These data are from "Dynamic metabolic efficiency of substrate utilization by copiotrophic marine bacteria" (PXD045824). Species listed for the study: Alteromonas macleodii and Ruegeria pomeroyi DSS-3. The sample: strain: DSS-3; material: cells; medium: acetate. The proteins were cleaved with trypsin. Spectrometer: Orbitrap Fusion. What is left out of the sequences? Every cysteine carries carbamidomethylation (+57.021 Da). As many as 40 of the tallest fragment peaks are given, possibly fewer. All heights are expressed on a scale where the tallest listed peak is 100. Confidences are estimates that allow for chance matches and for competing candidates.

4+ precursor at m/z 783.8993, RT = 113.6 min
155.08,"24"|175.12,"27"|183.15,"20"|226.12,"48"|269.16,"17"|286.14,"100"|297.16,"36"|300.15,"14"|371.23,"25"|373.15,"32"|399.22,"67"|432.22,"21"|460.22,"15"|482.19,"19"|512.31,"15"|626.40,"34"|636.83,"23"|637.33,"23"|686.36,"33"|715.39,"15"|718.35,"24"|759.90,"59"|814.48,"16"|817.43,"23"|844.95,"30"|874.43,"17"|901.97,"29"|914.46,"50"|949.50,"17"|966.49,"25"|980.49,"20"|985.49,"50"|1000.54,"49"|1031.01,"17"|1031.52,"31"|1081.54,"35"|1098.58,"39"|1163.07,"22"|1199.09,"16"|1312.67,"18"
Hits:
1) ADVILPGAAYTEENGLFVNTEGRPQLAMR	firm
Calculated monoisotopic mass: 3131.5710 Da
Mass error: -0.9 ppm
Bonds covered: 14 of 28
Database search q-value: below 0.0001
Source protein: NADH-quinone oxidoreductase (nuoG, Q5LPS5)
Residues: 539-567
Taxon: Ruegeria pomeroyi
Peak identities: 175.12 y1, 715.39 y6, 636.83 y11^2, 686.36 y12^2, 759.90 y13^2, 844.95 y15^2, 901.97 y16^2, 966.49 y17^2, 1031.01 y18^2, 1081.54 y19^2, 1163.07 y20^2, 874.43 y24^3, 286.14 b3, 399.22 b4, 512.31 b5, 371.23 a4, 155.08 PG internal, 226.12 PQ internal, 297.16 PGAA internal, 432.22 NGLF internal, 460.22 PGAAY internal, 637.33 y11^2 iso1, 1031.52 y18^2 iso1